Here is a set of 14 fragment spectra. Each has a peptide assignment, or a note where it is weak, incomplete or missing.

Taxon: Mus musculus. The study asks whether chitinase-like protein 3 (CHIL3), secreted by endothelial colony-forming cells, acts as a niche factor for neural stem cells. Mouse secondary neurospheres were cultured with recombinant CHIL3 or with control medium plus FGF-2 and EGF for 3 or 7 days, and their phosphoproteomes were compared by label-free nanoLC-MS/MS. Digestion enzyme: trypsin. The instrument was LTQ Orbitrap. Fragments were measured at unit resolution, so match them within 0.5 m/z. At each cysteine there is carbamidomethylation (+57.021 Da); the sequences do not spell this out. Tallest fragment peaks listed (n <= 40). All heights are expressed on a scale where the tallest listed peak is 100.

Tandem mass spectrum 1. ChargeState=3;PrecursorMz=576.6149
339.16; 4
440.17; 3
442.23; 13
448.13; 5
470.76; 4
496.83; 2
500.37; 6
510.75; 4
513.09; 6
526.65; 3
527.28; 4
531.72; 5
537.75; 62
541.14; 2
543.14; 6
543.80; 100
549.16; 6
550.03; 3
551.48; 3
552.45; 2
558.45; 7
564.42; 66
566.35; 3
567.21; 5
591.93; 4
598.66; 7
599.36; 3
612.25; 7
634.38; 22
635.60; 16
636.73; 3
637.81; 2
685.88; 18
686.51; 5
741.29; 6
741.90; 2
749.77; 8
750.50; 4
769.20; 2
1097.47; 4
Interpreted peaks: 442.23 is y3, 513.09 is y4, 612.25 is y5, 741.29 is y6, 470.76 is y8++, 591.93 is y10++, 685.88 is y12++, 749.77 is y13++, 558.45 is b10++, 339.16 is b3-H2O, 440.17 is b4-H2O, 634.38 is b12-H2O++, 741.90 is b14-H3PO4++, 543.80 is p-H3PO4+++
Possible sequences: {"EVQTSELKAEVAS[Phospho]QK isolated at M+1": "99%"}
PTMs: phosphorylation on S13
Share of listed intensity explained: 47%
Species: Mus musculus
Neutral mass: 1726.823 Da (M+1 peak)

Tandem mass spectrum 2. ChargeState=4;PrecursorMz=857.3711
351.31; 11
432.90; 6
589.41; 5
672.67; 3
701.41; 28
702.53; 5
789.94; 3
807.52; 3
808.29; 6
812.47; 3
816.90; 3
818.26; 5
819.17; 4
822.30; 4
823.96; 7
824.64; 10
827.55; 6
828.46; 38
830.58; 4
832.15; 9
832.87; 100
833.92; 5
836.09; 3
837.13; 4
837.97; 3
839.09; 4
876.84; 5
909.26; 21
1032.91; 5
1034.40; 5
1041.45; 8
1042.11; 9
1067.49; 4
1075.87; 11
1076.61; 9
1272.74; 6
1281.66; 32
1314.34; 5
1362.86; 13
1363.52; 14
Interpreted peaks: 701.41 is y6, 351.31 is y6++, 432.90 is y7++, 589.41 is y10++, 822.30 is y14++, 808.29 is y21+++, 837.13 is y22+++, 827.55 is b15++, 1041.45 is b19++, 1281.66 is b23++, 1363.52 is b24++, 1075.87 is b20-H3PO4++, 1314.34 is b24-H3PO4++, 1362.86 is b25-H3PO4++, 832.87 is p-H3PO4++++, 702.53 is y6 isotope
Possible sequences: {"NLNNSNLFSPVNHDSEDLAS[Phospho]PSEYPENGER isolated at M+1": "80%"}
Neutral mass: 3425.455 Da (M+1 peak)

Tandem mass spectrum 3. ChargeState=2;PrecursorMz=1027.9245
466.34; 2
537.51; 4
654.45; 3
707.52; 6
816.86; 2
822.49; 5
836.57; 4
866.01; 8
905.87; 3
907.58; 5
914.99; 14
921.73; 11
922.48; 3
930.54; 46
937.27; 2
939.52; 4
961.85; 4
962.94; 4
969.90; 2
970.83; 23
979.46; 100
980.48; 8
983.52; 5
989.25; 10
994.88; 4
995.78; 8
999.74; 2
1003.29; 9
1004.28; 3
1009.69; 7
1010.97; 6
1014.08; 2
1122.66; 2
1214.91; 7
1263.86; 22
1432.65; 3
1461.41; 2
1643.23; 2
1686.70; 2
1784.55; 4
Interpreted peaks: -
Possible sequences: not identified
Neutral mass: 2053.834 Da

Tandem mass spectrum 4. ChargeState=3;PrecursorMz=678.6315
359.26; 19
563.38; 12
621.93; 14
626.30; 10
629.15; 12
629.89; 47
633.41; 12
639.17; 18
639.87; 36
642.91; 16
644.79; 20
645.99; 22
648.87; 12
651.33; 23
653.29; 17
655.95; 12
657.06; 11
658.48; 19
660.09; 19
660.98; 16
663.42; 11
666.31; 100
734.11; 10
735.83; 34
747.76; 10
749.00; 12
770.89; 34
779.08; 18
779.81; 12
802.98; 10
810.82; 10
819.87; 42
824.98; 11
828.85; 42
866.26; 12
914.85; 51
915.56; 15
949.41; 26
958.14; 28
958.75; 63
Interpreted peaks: 563.38 is y6, 621.93 is b10++, 735.83 is b12++, 828.85 is b14++, 914.85 is b16++, 958.75 is b17++, 819.87 is b14-H2O++, 949.41 is b17-H2O++, 779.81 is b14-H3PO4++ or b13++, 645.99 is p-H3PO4+++
Possible sequences: {"DLYRPLS[Phospho]SDDLDSVGDSV isolated at M+1": "45%", "DLYRPLSS[Phospho]DDLDSVGDSV isolated at M+1": "40%"}
Localization is not certain.
Species: Mus musculus
Neutral mass: 2032.873 Da (M+1 peak)

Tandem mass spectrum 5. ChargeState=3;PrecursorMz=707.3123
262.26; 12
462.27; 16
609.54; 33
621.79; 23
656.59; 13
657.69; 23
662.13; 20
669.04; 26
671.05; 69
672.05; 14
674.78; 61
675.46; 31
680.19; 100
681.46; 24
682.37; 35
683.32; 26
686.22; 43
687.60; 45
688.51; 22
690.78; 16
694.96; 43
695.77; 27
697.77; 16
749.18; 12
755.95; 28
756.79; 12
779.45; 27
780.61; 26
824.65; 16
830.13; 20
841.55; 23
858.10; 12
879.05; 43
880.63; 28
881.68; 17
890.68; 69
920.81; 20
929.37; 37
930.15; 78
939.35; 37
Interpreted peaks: 262.26 is y2, 462.27 is y4, 609.54 is y5, 680.19 is y6, 779.45 is y7, 671.05 is b12++, 755.95 is b14++, 879.05 is b16++, 929.37 is b17++, 675.46 is y13-H3PO4++, 621.79 is b12-H3PO4++, 830.13 is b16-H3PO4++, 880.63 is b17-H3PO4++, 674.78 is p-H3PO4+++
Possible sequences: {"RPASPYGET[Phospho]DGEVAM[Oxidation]VTSR isolated at M+1": "90%", "RPAS[Phospho]PYGETDGEVAM[Oxidation]VTSR isolated at M+1": "5%"}
Localization is not certain.
PTMs: phosphorylation on T9 and oxidation on M15
Share of listed intensity explained: 42%
Species: Mus musculus
Neutral mass: 2118.915 Da (M+1 peak)

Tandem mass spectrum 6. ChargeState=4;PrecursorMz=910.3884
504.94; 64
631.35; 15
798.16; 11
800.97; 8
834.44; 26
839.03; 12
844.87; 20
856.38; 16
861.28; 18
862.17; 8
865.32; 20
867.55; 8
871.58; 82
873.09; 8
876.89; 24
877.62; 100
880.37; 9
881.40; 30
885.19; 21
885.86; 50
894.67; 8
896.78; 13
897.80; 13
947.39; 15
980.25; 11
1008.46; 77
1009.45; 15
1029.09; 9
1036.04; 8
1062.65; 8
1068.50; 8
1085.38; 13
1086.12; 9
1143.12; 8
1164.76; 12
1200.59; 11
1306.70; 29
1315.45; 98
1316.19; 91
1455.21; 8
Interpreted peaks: 631.35 is y6, 1008.46 is y9, 504.94 is y9++, 1029.09 is b17++, 1085.38 is b18++, 1143.12 is b19++, 1200.59 is b20++, 800.97 is b20+++, 834.44 is b21+++, 877.62 is b22+++, 1068.50 is b27+++, 856.38 is b8-H3PO4, 865.32 is b15-H3PO4++, 1306.70 is b22-H2O++, 844.87 is b22-H3PO4+++, 1455.21 is b25-H3PO4++, 798.16 is b7 or y7, 980.25 is b17-H3PO4++ or y25+++, 1315.45 is b22++ or b23-H3PO4++, 885.86 is p-H3PO4++++, 1009.45 is y9 isotope
Possible sequences: {"M[Oxidation]ESLGS[Phospho]PRTEEDRENTQIDDTEPLS[Phospho]PVSNSK isolated at M+1": "60%", "M[Oxidation]ES[Phospho]LGSPRTEEDRENTQIDDTEPLS[Phospho]PVSNSK isolated at M+1": "20%", "M[Oxidation]ESLGSPRT[Phospho]EEDRENTQIDDTEPLS[Phospho]PVSNSK isolated at M+1": "5%"}
Localization is not certain.
Neutral mass: 3637.524 Da (M+1 peak)

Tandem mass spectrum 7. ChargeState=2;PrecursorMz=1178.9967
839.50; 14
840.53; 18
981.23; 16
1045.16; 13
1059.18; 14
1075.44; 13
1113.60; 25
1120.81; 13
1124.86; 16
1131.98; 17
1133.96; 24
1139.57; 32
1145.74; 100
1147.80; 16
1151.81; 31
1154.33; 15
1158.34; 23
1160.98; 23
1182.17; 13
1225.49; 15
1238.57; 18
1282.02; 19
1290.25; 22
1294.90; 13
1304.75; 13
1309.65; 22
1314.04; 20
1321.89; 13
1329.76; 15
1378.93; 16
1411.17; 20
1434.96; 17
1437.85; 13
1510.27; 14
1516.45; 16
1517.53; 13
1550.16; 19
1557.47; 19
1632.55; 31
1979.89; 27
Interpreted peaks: 840.53 is y7, 1632.55 is y14, 1979.89 is y17, 839.50 is b7, 1516.45 is b13
Possible sequences: {"NYVPSYDPSS[Phospho]PQTSQSWYLG isolated at M+1": "30%", "NYVPSYDPS[Phospho]SPQTSQSWYLG isolated at M+1": "5%"}
Localization is not certain.
Neutral mass: 2355.979 Da (M+1 peak)

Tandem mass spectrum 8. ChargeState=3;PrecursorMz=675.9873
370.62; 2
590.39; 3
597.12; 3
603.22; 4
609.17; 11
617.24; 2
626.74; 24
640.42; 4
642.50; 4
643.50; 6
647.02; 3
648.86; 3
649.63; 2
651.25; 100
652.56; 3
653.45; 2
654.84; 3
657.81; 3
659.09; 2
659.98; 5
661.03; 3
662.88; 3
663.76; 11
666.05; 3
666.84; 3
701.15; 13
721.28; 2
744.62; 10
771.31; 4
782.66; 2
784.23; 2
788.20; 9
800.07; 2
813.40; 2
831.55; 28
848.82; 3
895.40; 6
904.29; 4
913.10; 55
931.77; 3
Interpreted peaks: 701.15 is y13++, 744.62 is y14++, 788.20 is y15++, 831.55 is y16++, 913.10 is y17++, 609.17 is y17+++, 626.74 is b13-H2O++
Possible sequences: {"SLYSSSPGGAYVTRSS[Phospho]AVR isolated at M+1": "35%", "SLYSSSPGGAYVTRS[Phospho]SAVR isolated at M+1": "30%", "SLYSSSPGGAY[Phospho]VTRSSAVR isolated at M+1": "10%", "SLYSSSPGGAYVT[Phospho]RSSAVR isolated at M+1": "10%"}
Localization is not certain.
Species: Mus musculus
Neutral mass: 2024.940 Da (M+1 peak)

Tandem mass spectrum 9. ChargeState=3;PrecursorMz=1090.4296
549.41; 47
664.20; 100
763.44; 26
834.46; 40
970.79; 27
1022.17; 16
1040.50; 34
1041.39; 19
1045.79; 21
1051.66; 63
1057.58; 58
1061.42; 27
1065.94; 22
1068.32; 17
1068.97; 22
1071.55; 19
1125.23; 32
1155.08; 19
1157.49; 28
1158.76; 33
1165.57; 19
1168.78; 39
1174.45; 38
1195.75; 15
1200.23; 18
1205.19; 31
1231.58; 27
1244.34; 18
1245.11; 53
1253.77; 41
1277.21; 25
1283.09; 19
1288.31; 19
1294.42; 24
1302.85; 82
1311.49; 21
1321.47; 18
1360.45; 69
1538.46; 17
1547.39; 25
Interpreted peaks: 549.41 is y4, 664.20 is y5, 763.44 is y6, 834.46 is y7, 1068.32 is y9, 1231.58 is y10, 1174.45 is b19++, 1253.77 is b21++, 1302.85 is b22++, 1547.39 is b26++, 970.79 is b17-H3PO4++, 1165.57 is b19-H2O++, 1311.49 is b23-H3PO4++, 1360.45 is b23++ or b24-H3PO4++, 1057.58 is p-H3PO4+++
Possible sequences: {"S[Phospho]AVHYDEDSGSEEET[Phospho]LQYFSAVDPNYR isolated at M+1": "15%", "S[Phospho]AVHYDEDSGS[Phospho]EEETLQYFSAVDPNYR isolated at M+1": "15%", "S[Phospho]AVHYDEDS[Phospho]GSEEETLQYFSAVDPNYR isolated at M+1": "15%", "SAVHYDEDSGS[Phospho]EEET[Phospho]LQYFSAVDPNYR isolated at M+1": "15%"}
Localization is not certain.
Neutral mass: 3268.267 Da (M+1 peak)

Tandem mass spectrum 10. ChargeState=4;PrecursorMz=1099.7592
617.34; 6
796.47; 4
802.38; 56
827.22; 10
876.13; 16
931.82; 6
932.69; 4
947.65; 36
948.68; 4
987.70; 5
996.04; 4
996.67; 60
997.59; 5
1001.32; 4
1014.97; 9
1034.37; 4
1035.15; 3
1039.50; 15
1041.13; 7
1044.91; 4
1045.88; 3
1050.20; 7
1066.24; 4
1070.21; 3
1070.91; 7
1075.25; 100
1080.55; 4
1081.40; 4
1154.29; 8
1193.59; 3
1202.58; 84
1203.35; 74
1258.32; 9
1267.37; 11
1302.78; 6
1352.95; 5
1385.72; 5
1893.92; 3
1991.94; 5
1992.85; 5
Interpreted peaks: 617.34 is y5, 1070.21 is y19++, 1202.58 is y22++, 1302.78 is y24++, 931.82 is b16++, 1991.94 is b17, 996.67 is b17++, 1193.59 is y22-H2O++, 1258.32 is y23-H2O++, 1893.92 is b17-H3PO4, 947.65 is b17-H3PO4++, 996.04 is b18-H3PO4++, 1001.32 is b28-H3PO4+++, 802.38 is y22+++ or b7-H2O, 1267.37 is y23++ or y34+++, 1075.25 is p-H3PO4++++, 1992.85 is b17 isotope
Possible sequences: {"LQPEQGS[Phospho]PKKCEAEEAEPPAATQPQTSETQISHLPESER isolated at M+1": "90%"}
PTMs: phosphorylation on S7
Share of listed intensity explained: 66%
Species: Mus musculus
Neutral mass: 4395.008 Da (M+1 peak)

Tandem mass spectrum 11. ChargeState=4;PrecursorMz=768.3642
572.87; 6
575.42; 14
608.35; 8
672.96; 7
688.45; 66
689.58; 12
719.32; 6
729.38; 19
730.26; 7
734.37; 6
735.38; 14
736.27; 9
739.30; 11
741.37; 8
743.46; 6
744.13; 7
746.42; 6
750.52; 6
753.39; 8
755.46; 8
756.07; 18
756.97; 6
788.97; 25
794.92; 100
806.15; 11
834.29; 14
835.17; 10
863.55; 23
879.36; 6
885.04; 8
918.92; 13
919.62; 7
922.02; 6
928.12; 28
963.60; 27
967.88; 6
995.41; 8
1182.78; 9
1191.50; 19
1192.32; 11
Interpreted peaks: 834.29 is y7, 755.46 is y13++, 806.15 is y14++, 863.55 is y15++, 928.12 is y16++, 963.60 is y17++, 1191.50 is y21++, 794.92 is y21+++, 575.42 is b5, 688.45 is b6, 572.87 is b10++, 608.35 is b11++, 672.96 is b12++, 918.92 is y16-H2O++, 788.97 is b21+++ or y21-H2O+++, 1182.78 is b21++ or y21-H2O++, 689.58 is b6 isotope
Possible sequences: {"RVTFALPDDEAEDTS[Phospho]PLAVKQESDEVK isolated at M+1": "80%", "RVTFALPDDEAEDTSPLAVKQES[Phospho]DEVK isolated at M+1": "5%"}
Localization is not certain.
Species: Mus musculus
Neutral mass: 3069.428 Da (M+1 peak)

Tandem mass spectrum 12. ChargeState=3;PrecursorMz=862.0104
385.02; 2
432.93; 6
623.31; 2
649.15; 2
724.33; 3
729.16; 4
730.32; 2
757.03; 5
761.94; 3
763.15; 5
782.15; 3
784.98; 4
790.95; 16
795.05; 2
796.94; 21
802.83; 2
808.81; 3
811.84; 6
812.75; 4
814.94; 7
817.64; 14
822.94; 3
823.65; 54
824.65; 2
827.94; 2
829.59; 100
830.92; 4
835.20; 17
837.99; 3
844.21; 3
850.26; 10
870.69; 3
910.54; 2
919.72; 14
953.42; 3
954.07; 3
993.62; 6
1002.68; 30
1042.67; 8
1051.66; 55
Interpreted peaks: 623.31 is y10++, 919.72 is y15++, 1051.66 is y17++, 844.21 is b7, 954.07 is y16-H3PO4++, 649.15 is b6-H3PO4, 1002.68 is y17-H3PO4++ or y16++, 829.59 is p-H3PO4+++
Possible sequences: {"LS[Phospho]TTPS[Phospho]PTNS[Phospho]LHEDGVDDFRR": "45%", "LSTT[Phospho]PS[Phospho]PTNS[Phospho]LHEDGVDDFRR": "25%", "LST[Phospho]TPS[Phospho]PTNS[Phospho]LHEDGVDDFRR": "10%"}
Localization is not certain.
Neutral mass: 2583.009 Da

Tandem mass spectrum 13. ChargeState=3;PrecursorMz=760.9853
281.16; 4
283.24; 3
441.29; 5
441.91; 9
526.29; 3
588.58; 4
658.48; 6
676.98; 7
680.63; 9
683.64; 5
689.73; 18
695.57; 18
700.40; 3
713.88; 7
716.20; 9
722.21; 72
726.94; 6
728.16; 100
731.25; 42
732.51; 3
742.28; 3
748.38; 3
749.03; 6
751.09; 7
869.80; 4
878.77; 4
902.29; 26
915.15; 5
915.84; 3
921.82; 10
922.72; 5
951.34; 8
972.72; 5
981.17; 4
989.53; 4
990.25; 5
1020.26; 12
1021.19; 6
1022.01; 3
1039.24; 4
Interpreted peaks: -
Possible sequences: no reliable match
Neutral mass: 2279.934 Da

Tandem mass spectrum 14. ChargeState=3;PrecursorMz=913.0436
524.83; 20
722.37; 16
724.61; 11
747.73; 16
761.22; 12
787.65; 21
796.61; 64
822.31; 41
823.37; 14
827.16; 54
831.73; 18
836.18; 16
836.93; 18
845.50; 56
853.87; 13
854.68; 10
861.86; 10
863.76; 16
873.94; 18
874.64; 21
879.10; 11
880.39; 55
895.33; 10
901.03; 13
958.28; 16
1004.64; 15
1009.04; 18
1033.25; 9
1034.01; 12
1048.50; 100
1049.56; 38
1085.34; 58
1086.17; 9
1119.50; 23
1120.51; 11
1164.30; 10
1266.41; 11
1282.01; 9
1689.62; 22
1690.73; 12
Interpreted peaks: 822.31 is y8, 1048.50 is y10, 524.83 is y10++, 1119.50 is y11, 1266.41 is y12, 827.16 is y16++, 722.37 is b6, 1085.34 is b9, 1689.62 is b15, 845.50 is b15++, 1282.01 is b24++, 796.61 is b15-H3PO4++, 880.39 is p-H3PO4+++, 823.37 is y8 isotope, 1049.56 is y10 isotope, 1086.17 is b9 isotope, 1120.51 is y11 isotope, 1690.73 is b15 isotope
Possible sequences: {"SRS[Phospho]PVDS[Phospho]PVPASMFAPEPSS[Phospho]PGAAR": "65%", "SRS[Phospho]PVDS[Phospho]PVPASMFAPEPS[Phospho]SPGAAR": "10%", "S[Phospho]RSPVDS[Phospho]PVPASMFAPEPSS[Phospho]PGAAR": "5%"}
Localization is not certain.
Neutral mass: 2736.109 Da